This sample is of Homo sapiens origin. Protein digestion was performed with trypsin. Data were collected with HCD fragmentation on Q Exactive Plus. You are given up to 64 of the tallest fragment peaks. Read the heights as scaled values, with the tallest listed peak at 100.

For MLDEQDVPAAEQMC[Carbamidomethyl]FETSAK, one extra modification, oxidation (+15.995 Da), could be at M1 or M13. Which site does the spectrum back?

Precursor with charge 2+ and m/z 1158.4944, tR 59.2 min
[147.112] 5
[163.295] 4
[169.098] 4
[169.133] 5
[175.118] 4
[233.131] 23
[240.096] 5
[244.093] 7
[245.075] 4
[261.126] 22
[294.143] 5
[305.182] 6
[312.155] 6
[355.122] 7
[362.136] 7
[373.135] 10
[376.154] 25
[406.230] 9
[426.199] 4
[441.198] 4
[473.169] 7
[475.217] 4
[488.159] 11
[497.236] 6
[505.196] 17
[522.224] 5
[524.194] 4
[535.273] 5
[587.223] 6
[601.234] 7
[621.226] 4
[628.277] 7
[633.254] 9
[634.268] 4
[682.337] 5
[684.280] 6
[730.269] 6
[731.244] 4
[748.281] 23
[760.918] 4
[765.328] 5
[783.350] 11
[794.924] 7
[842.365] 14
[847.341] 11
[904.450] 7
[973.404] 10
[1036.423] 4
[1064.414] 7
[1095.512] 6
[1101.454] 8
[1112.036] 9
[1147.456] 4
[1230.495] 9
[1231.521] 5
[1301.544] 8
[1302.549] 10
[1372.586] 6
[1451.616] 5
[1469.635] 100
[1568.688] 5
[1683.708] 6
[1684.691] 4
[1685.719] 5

b3 at 376.154, b6 at 748.281 and y13 at 1469.635 will fit M1 but will not fit M13. M[Oxidation]LDEQDVPAAEQMC[Carbamidomethyl]FETSAK, with M1 as the site.

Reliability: high, 99%
Peak labels: y1 147.11; internal PA 169.10; a2 233.13; internal QD 244.09; internal DE 245.08; b2 261.13; y3 305.18; b3-CH4SO 312.16; internal DEQ-H2O 355.12; internal DEQ 373.14; b3 376.15; y4 406.23; b4-CH4SO 441.20; internal DEQD 488.16; internal PAAEQ 497.24; b4 505.20; y5 535.27; internal PAAEQM 628.28; b5 633.25; y6 682.34; b6-CH4SO 684.28; b6-H2O 730.27; b6-NH3 731.24; b6 748.28; b7-CH4SO 783.35; y7 842.37; b7 847.34; y8 973.40; y9 1101.45; y10 1230.50; y11 1301.54; y11 iso1 1302.55; y12 1372.59; y13-H2O 1451.62; y13 1469.64; y14 1568.69; y15 1683.71